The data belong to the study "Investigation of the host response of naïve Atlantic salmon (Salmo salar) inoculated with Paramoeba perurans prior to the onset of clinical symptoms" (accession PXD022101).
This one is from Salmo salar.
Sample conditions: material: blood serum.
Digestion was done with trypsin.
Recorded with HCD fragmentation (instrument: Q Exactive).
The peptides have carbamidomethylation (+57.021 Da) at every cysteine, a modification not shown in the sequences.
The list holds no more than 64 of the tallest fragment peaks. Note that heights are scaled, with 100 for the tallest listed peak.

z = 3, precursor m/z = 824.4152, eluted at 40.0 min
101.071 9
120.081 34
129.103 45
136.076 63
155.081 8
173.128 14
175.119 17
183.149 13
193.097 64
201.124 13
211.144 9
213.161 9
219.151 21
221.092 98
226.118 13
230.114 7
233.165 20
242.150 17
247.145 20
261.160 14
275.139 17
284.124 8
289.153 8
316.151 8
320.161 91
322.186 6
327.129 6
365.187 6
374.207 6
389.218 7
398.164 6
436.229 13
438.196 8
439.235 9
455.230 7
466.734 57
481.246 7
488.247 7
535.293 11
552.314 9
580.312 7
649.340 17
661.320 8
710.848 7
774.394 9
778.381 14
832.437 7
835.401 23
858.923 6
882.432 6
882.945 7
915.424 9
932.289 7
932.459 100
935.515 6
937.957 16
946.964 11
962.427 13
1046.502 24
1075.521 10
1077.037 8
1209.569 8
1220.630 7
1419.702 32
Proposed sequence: GYVFIQTDKPIYNPGENVNFR
ID confidence: 0.99
Molecular formula: C114H167N29O33
Bond coverage: 16 of 20
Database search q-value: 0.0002
Order not fixed by the main ion series: G1-Y2, F4-I5, T7-D8, P10-I11
Peak identities:
m/z 101.071: immonium Q
m/z 120.081: immonium F
m/z 136.076: immonium Y
m/z 155.081: int. PG
m/z 175.119: y1
m/z 183.149: int. PI-CO
m/z 193.097: a2
m/z 211.144: int. PI
m/z 219.151: int. VF-CO
m/z 221.092: b2
m/z 230.114: int. QT
m/z 233.165: int. FI-CO
m/z 242.150: int. IQ
m/z 247.145: int. VF
m/z 261.160: int. FI
m/z 284.124: int. PGE
m/z 320.161: b3
m/z 322.186: y2
m/z 374.207: int. PIY
m/z 389.218: int. FIQ
m/z 398.164: int. NPGE
m/z 436.229: y3
m/z 466.734: y8++
m/z 488.247: int. PIYN
m/z 535.293: y4
m/z 552.314: a5
m/z 580.312: b5
m/z 649.340: y5
m/z 774.394: y13++
m/z 778.381: y6
m/z 835.401: y7
m/z 882.432: y15++
m/z 915.424: y8-NH3
m/z 932.459: y8
m/z 937.957: y16-NH3++
m/z 1046.502: y9
m/z 1075.521: b19++
m/z 1209.569: y10
m/z 1419.702: y12